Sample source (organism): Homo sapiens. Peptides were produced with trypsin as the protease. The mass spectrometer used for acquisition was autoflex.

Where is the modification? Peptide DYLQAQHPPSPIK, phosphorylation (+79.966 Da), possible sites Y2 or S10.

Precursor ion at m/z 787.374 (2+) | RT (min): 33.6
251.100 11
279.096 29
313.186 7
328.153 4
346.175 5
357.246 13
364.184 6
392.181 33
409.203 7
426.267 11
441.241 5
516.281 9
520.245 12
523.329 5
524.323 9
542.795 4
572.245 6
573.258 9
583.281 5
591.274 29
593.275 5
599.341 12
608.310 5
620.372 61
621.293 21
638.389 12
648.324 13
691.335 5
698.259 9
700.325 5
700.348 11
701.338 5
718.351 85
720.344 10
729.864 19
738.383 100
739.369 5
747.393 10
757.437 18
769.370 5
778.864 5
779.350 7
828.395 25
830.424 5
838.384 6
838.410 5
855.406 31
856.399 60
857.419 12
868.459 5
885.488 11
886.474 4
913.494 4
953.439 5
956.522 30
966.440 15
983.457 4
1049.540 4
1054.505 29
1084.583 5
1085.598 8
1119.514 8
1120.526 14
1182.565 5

Evidence: b(3) at 392.181, y(6) at 718.351 and b(7) at 856.399. Fits S10. Does not fit Y2. With the modification at S10, the peptide reads DYLQAQHPPS[Phospho]PIK.

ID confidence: 0.99
Interpreted peaks: {"a(2)": 251.100, "b(2)": 279.096, "int(LQA)": 313.186, "y(3)": 357.246, "a(3)": 364.184, "b(3)": 392.181, "y(4)-H3PO4": 426.267, "int(LQAQ)": 441.241, "b(4)": 520.245, "y(5)-H3PO4": 523.329, "y(10)-H3PO4^2": 542.795, "int(PPS[Phospho]PI)": 572.245, "b(5)-H2O": 573.258, "y(10)-NH3^2": 583.281, "b(5)": 591.274, "y(11)-H3PO4^2": 599.341, "y(6)-H3PO4": 620.372, "y(5)": 621.293, "y(11)^2": 648.324, "y(6)-H2O": 700.348, "b(6)-H2O": 701.338, "y(6)": 718.351, "y(12)^2": 729.864, "p-H3PO4^2": 738.383, "y(7)-H3PO4": 757.437, "p-NH3^2": 778.864, "a(7)": 828.395, "b(7)-H2O": 838.384, "y(7)": 855.406, "b(7)": 856.399, "y(8)-H3PO4": 885.488, "b(8)": 953.439, "y(9)-H3PO4": 956.522, "y(8)-NH3": 966.440, "y(8)": 983.457, "y(9)": 1054.505, "y(10)-H3PO4": 1084.583, "b(10)-H3PO4": 1119.514, "y(10)": 1182.565}